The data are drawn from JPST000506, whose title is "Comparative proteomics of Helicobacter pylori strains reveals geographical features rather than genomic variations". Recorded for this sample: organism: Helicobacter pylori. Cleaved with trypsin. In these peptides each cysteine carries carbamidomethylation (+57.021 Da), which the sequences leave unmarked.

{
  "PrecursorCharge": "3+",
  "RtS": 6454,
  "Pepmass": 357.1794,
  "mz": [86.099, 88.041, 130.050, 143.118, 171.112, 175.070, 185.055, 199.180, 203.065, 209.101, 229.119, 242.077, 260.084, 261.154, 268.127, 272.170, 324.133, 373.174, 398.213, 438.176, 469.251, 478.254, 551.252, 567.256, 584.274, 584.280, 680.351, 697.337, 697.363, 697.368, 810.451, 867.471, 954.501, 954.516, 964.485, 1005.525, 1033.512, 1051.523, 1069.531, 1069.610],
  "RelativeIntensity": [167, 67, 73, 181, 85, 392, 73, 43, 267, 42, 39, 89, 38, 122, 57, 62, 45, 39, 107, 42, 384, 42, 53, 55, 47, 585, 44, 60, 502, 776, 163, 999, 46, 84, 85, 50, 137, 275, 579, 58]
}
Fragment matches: {"imm L/I": 86.099, "a1": 88.041, "int GI-28": 143.118, "int GI": 171.112, "a2": 175.070, "b2-18": 185.055, "b2": 203.065, "int AH": 209.101, "int LD": 229.119, "b3-18": 242.077, "b3": 260.084, "y2": 261.154, "int DAH": 324.133, "b4": 373.174, "y3": 398.213, "int DAHN": 438.176, "y4": 469.251, "y5-17": 567.256, "y5": 584.280, "y6": 697.363, "y7": 810.451, "y8": 867.471, "y9": 954.501, "precursor": 1069.531}
First choice: DSGILDAHNK
How sure: 99%
Next best: none in contention
Mods: none | Elemental formula: C44H72N14O17 | Error: -3.4 ppm | Backbone bonds with an ion: 8 of 9 | Neutral mass: 1068.516 Da | Order taken from the database: N9-K10